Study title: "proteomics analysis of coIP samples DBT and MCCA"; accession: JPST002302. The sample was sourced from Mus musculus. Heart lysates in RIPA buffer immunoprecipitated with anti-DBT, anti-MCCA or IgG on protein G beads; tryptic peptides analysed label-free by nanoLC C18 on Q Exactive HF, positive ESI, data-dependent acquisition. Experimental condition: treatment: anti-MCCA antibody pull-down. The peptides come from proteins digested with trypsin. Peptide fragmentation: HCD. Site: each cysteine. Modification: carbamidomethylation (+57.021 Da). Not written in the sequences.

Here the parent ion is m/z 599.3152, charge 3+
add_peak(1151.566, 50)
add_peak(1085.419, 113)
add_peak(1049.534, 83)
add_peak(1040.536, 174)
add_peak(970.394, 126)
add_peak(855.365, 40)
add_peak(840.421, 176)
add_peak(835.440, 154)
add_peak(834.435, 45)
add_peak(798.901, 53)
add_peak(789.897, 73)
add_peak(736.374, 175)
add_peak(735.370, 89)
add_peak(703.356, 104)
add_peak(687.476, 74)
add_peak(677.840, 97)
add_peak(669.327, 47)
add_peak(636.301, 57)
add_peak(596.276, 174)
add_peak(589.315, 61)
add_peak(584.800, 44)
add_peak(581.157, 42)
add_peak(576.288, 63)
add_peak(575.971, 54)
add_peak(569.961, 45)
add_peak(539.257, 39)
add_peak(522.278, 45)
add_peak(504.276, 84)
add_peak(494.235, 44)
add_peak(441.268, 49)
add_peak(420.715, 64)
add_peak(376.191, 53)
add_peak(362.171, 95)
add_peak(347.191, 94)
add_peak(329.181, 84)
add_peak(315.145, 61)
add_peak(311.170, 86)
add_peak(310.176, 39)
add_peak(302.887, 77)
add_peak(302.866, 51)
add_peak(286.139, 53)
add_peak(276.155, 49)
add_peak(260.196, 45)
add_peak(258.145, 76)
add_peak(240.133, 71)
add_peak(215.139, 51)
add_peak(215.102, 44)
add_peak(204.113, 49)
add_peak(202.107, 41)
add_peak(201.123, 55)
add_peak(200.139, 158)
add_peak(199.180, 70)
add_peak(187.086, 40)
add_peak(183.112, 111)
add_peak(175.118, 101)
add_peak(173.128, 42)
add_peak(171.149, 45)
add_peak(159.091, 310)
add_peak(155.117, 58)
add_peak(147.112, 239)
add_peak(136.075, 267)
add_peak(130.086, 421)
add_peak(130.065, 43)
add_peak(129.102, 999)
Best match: AKELWQSIHNLEAEK
P(correct): 0.99
Modifications: none | Error: -1.5 ppm | Share of listed intensity explained: 56% | Backbone bonds with an ion: 11 of 14 | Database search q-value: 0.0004 | Organism: Mus musculus | Observed mass: 1794.924 Da
Peak assignments: 129.10: y1-H2O, 130.09: y1-NH3, 159.09: imm. W, 147.11: y1, 840.42: y7, 1040.54: y9, 200.14: b2, 183.11: b2-NH3, 703.36: y6, 677.84: y11^2, 347.19: y3, 311.17: b3-H2O, 329.18: b3, 258.15: y2-H2O, 789.90: y13-H2O^2, 420.72: y7^2, 576.29: y10-NH3^2, 589.32: y5, 798.90: y13^2, 1151.57: y10-NH3, 276.16: y2, 669.33: y11-NH3^2, 584.80: y10^2, 494.24: HNLE internal